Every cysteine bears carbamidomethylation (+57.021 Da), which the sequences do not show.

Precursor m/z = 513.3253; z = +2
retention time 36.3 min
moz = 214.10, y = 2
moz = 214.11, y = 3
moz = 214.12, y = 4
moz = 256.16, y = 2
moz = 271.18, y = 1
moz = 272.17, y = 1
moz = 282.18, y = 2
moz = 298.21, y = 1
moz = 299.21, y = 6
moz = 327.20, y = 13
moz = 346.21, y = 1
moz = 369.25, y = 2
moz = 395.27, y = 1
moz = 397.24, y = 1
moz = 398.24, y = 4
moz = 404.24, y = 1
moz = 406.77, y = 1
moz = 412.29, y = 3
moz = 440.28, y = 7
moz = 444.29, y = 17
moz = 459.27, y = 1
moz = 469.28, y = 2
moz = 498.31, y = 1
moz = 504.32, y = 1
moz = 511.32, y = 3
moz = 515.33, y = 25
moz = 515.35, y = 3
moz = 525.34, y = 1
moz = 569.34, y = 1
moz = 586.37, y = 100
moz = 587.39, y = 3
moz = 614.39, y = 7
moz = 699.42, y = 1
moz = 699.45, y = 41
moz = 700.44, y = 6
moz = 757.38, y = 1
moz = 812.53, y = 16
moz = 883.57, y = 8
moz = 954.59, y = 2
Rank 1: AAALIAAGVIR (confidence 0.99)
Formula: C46H84N14O12
Matched intensity: 85%
Cleavages seen: 6 of 10
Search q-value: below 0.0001
Protein's organism: Caulobacter vibrioides
Neutral mass: 1024.636 Da
Annotated peaks:
ion	m/z
b(3)	214.12
y(2)-NH3	271.18
a(4)	299.21
b(4)	327.20
int. AALI	369.25
y(8)²⁺	406.77
a(5)	412.29
b(5)	440.28
y(4)	444.29
y(5)-NH3	498.31
prec-H2O²⁺	504.32
b(6)	511.32
y(5)	515.33
y(6)-NH3	569.34
y(6)	586.37
y(7)	699.45
y(8)	812.53
y(9)	883.57

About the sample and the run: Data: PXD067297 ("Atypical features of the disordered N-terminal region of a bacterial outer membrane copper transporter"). The sample under study is from Caulobacter vibrioides NA1000. Digestion enzyme: trypsin. Acquired on timsTOF Pro.